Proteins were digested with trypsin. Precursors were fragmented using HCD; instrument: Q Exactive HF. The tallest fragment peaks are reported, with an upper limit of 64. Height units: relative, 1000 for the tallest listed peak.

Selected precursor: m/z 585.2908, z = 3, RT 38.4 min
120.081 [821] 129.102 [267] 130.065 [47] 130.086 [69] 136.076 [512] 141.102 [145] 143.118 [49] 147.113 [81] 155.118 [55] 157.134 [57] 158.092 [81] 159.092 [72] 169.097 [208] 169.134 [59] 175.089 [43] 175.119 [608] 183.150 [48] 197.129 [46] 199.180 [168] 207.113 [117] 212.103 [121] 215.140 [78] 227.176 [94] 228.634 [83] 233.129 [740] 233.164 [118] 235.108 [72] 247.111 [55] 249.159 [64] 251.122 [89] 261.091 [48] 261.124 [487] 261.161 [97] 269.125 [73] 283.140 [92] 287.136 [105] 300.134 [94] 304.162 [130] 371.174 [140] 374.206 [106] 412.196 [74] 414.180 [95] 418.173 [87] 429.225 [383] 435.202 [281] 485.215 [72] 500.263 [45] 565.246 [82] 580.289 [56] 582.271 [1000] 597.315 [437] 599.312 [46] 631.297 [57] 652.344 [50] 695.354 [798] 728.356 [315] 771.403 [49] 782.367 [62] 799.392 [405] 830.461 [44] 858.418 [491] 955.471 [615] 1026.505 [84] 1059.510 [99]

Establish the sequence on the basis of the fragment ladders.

At charge 3+, a precursor m/z of 585.2908 gives a neutral mass of 1752.851 Da.

Take water plus a proton (19.018) as the start and read the y series from the C-terminus:
y1 175.119: +156.101 = R
y2 304.162: +129.043 = E
y3 435.202: +131.040 = M
y4 582.271: +147.069 = F
y5 695.354: +113.083 = L/I
y6 858.418: +163.064 = Y
y7 955.471: +97.053 = P
y8 1026.505: +71.034 = A
Remainder from the last y ion to MH+: 727.35 = an unread stretch

b series read N-terminus first; origin at a proton (1.007):
b 429.225: +428.218 = an unread stretch
b 597.315: +168.090 = possibly A + P
b 728.356: +131.041 = M
b 799.392: +71.036 = A
b 1059.510: +260.118 = possibly L/I + M(+15.99), or P + Y

That gives <gap 428.218><gap 168.090>MAPYLFMER; these steps do not settle the rest. Read L as L or I.

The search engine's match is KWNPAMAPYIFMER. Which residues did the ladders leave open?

- KWN: calculated 428.217, observed 428.218
- PA: calculated 168.090, observed 168.090
Total: 1752.848 Da calculated, 1752.851 Da from the precursor.

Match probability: 99%
Explained peaks:
  120.081 F immonium
  136.076 Y immonium
  141.102 int. PA-28
  158.092 b2(2+)
  159.092 W immonium
  169.097 int. PA
  175.119 y1
  212.103 int. NP
  233.129 int. PY-28
  233.164 int. IF-28
  261.091 int. ME
  261.124 int. PY
  261.161 int. IF
  283.140 int. NPA
  287.136 y2-17
  304.162 y2
  371.174 int. PAMA
  374.206 int. PYI
  412.196 b3-17
  414.180 int. NPAM
  418.173 y3-17
  429.225 b3
  435.202 y3
  565.246 y4-17
  580.289 b5-17
  582.271 y4
  597.315 b5
  695.354 y5
  728.356 b6
  771.403 a7
  782.367 b7-17
  799.392 b7
  858.418 y6
  955.471 y7
  1026.505 y8
  1059.510 b9